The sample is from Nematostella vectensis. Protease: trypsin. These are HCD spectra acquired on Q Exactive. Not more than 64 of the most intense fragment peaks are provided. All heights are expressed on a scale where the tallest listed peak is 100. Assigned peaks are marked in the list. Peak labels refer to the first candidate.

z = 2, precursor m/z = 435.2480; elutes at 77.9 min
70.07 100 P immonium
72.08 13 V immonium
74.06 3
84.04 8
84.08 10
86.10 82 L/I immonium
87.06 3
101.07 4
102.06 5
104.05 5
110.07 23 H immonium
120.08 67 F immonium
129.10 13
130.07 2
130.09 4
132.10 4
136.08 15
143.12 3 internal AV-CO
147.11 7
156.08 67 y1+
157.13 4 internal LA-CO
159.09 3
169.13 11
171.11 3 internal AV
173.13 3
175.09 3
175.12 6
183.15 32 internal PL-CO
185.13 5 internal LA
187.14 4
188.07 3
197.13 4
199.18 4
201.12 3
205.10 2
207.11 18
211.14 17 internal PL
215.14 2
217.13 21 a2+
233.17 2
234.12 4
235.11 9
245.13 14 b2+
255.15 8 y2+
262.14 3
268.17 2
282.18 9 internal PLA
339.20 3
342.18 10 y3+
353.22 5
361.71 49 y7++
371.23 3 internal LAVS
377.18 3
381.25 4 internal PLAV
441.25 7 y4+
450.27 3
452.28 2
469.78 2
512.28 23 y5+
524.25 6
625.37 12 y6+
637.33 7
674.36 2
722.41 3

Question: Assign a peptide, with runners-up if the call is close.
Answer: FPLAVSVH (0.99)

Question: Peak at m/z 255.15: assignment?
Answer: The peak at m/z 255.15 comes from y2+, that is, the last 2 residues (VH), charge 1+.

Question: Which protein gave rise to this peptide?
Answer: D-3-phosphoglycerate dehydrogenase (NEMVEDRAFT_v1g170150, A7SFV8), residues 409 to 416.

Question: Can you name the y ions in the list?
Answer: y1, y2, y3, y4, y5, y6 and y7.